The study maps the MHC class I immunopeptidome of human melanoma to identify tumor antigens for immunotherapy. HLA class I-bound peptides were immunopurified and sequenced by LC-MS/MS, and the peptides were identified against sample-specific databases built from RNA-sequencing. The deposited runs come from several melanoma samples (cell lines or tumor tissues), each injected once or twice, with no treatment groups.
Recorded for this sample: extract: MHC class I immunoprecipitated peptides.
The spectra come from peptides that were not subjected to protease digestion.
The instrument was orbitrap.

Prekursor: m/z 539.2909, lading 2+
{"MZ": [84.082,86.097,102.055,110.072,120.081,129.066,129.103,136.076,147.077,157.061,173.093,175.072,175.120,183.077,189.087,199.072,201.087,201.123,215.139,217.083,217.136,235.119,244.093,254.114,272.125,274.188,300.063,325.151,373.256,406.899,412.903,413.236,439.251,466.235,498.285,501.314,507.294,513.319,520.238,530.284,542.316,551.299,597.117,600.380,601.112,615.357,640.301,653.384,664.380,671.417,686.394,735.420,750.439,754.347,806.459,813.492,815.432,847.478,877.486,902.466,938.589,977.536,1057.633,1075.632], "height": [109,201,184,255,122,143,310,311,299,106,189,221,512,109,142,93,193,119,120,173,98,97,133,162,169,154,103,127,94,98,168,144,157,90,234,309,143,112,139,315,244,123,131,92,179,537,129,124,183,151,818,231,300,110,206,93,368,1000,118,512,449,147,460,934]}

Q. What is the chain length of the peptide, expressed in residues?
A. Number of residues: 10.

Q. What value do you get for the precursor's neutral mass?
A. In daltons, 1076.567, from (m/z − 1.00728) × 2.

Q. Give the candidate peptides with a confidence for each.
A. EAAAALTRM(ox)K
Match confidence: very high

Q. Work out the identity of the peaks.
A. 84.082: immonium K-NH3, 86.097: immonium L/I, 102.055: a1, 129.103: y1-H2O, 173.093: a2, 183.077: b2-H2O, 201.087: b2, 254.114: b3-H2O, 272.125: b3, 325.151: b4-H2O, 439.251: y8²⁺, 466.235: b9²⁺, 507.294: p-CH4SO²⁺, 530.284: p-H2O²⁺, 551.299: y4, 600.380: y5-CH4SO, 664.380: y5, 671.417: y6-CH4SO, 735.420: y6, 806.459: y7, 813.492: y8-CH4SO, 877.486: y8

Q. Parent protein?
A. Ankyrin repeat and KH domain-containing protein 1 (ANKHD1, Q8IWZ3), residues 185 to 194.

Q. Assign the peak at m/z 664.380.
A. m/z 664.380 represents y5, namely the last 5 residues (LTRMK), charge 1+.

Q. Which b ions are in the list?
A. b2, b3 and b9.

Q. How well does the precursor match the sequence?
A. Calculation gives m/z 539.2897, hence an error of +2.2 ppm.